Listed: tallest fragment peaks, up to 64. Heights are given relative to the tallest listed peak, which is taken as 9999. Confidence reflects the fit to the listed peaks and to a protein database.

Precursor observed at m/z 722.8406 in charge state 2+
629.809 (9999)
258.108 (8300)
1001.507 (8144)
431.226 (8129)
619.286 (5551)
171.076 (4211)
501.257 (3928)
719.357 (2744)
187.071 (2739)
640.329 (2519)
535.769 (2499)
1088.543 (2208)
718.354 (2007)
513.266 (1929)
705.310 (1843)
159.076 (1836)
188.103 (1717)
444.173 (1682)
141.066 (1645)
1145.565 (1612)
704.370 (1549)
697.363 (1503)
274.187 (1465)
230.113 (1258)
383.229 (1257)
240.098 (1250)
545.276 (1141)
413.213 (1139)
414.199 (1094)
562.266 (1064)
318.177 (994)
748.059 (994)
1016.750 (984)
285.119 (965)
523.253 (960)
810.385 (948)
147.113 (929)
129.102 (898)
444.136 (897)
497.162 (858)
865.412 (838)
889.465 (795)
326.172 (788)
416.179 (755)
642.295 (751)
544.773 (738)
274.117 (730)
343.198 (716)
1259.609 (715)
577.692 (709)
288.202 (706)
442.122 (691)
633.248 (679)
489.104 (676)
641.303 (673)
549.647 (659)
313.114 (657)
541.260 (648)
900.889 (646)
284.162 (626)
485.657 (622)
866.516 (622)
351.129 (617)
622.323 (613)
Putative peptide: GEP(ox)GSP(ox)GLVGMP(ox)GNK
Confidence: likely
Interpreted peaks:
y13²⁺: 629.81
internal P(ox)GS: 258.11
y10: 1001.51
y4: 431.23
y6: 619.29
internal P(ox)G: 171.08
y10²⁺: 501.26
b2: 187.07
y11-H2O²⁺: 535.77
y11: 1088.54
y7: 718.35
a2: 159.08
b5: 444.17
y12: 1145.57
internal P(ox)GLV: 383.23
internal P(ox)GS-H2O: 240.10
y4-H2O: 413.21
y4-NH3: 414.20
y5: 562.27
y3: 318.18
internal P(ox)GN: 285.12
y1: 147.11
y1-H2O: 129.10
b10-H2O: 865.41
a5: 416.18
y11²⁺: 544.77
internal P(ox)GSP(ox)GL: 541.26
internal P(ox)GL: 284.16

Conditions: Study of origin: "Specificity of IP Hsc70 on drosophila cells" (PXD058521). The sample was taken from Drosophila melanogaster. The sample: material: cells. The protein sample was treated with trypsin for digestion. Data were collected with HCD fragmentation on Q Exactive HF.